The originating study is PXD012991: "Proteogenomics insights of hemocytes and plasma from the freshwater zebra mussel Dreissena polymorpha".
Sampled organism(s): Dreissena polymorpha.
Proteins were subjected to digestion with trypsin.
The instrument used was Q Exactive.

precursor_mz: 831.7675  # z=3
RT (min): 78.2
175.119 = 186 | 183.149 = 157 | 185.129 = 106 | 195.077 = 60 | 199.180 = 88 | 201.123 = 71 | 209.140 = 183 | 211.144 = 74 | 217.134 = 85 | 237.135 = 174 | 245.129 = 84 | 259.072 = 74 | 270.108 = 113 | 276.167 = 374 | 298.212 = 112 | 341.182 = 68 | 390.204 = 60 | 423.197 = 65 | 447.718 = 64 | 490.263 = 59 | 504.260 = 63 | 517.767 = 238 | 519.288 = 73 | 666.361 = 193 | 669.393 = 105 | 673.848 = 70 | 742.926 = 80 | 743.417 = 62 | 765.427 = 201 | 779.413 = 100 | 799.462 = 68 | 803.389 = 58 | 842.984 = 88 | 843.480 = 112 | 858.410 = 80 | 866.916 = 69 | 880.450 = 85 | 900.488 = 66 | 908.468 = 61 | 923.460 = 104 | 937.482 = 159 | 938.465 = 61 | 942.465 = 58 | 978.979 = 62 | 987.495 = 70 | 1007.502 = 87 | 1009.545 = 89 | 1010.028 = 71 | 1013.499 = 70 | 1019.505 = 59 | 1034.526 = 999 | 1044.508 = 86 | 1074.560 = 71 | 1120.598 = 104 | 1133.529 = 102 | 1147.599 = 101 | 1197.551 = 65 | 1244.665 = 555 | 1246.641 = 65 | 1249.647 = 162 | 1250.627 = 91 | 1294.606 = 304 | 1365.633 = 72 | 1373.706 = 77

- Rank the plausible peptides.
  HVADKLDDLLEPLPGDVFGSVTR - 99%

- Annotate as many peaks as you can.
  175.119,y1
183.149,PL-CO internal
201.123,VT internal
209.140,a2
211.144,PL internal
237.135,b2
270.108,PGD internal
276.167,y2
390.204,b7^2
423.197,b4
447.718,b8^2
504.260,b9^2
517.767,y10^2
519.288,y5
666.361,y6
673.848,b12^2
765.427,y7
779.413,b7
880.450,y8
937.482,y9
1007.502,b9
1034.526,y10
1120.598,b10
1147.599,y11
1244.665,y12
1249.647,b11
1373.706,y13

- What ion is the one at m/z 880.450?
  The ion y8 accounts for m/z 880.450: the last 8 residues (DVFGSVTR), charge 1+.

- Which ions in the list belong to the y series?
  y1, y2, y5, y6, y7, y8, y9, y10, y11, y12 and y13.

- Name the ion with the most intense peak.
  Identity of m/z 1034.526: y10 - the last 10 residues (PGDVFGSVTR), charge 1+.

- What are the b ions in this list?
  b2, b4, b7, b8, b9, b10, b11 and b12.